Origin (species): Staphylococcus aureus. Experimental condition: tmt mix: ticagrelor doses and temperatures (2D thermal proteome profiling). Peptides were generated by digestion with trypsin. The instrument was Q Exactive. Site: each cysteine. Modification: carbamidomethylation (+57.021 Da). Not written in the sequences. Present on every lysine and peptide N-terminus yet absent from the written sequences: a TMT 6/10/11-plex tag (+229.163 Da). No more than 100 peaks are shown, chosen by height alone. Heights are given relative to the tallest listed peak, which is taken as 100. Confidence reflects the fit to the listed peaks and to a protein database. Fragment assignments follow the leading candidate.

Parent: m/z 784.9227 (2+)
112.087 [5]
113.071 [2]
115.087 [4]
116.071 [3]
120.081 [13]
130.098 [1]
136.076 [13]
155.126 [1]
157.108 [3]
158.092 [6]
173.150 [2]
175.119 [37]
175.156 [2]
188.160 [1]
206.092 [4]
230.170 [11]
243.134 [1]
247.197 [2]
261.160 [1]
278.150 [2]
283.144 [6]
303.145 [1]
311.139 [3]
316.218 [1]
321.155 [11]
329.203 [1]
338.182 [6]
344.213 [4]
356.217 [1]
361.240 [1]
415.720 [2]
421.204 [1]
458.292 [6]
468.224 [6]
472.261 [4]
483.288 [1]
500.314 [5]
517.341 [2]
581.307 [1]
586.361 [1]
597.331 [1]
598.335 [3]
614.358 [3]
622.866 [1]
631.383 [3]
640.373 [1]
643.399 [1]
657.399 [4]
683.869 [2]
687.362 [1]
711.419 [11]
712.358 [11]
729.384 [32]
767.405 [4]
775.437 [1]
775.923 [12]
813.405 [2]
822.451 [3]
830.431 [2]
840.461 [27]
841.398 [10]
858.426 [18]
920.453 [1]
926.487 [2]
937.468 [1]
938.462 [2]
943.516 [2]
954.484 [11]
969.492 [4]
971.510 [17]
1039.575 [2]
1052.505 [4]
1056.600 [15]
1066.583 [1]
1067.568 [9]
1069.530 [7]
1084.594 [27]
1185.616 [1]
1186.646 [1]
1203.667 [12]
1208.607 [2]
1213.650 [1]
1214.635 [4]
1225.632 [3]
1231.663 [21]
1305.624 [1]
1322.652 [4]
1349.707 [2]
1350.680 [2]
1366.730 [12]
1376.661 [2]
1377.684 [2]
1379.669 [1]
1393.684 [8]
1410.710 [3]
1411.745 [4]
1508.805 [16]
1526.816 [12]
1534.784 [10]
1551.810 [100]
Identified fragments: 175.119 is y1 +R, 338.182 is y2 +Y, 598.335 is y4 +LF, 711.419 is y5 +L, 840.461 is y6 +E, 1069.530 is y8 +ND, 1225.632 is y9 +R, 344.213 is b1 +N, 500.314 is b2 +R, 614.358 is b3 +N, 729.384 is b4 +D, 858.426 is b5 +E, 971.510 is b6 +L, 1084.594 is b7 +L, 1231.663 is b8 +F, 157.108 is y1-H2O, 158.092 is y1-NH3, 321.155 is y2-NH3, 468.224 is y3-NH3, 581.307 is y4-NH3, 822.451 is y6-H2O, 938.462 is y7-NH3, 1052.505 is y8-NH3, 1208.607 is y9-NH3, 483.288 is b2-NH3, 597.331 is b3-NH3, 712.358 is b4-NH3, 841.398 is b5-NH3, 421.204 is b5-NH3++, 954.484 is b6-NH3, 1066.583 is b7-H2O, 1067.568 is b7-NH3, 1213.650 is b8-H2O, 1214.635 is b8-NH3, 316.218 is a1, 586.361 is a3, 830.431 is a5, 943.516 is a6, 1056.600 is a7, 1203.667 is a8, 775.923 is prec-H2O++, 243.134 is int. EL, 261.160 is int. LF, 283.144 is int. FY-CO, 311.139 is int. FY, 356.217 is int. ELL, 112.087 is immonium R-NH3, 120.081 is immonium F, 136.076 is immonium Y, 230.170 is tag ion
Proposed peptide: NRNDELLFYR (99%)
Mods: only the fixed ones; Molecular formula: C67[13C]4H110N19[15N]O20; Bonds covered: 9 of 9; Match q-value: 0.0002; From protein: Uncharacterized leukocidin-like protein 2 (SAV2005, Q931I5); Residues: 233-242; Taxon: Staphylococcus aureus; Measured neutral mass: 1567.831 Da; Residues whose order the peaks leave open: none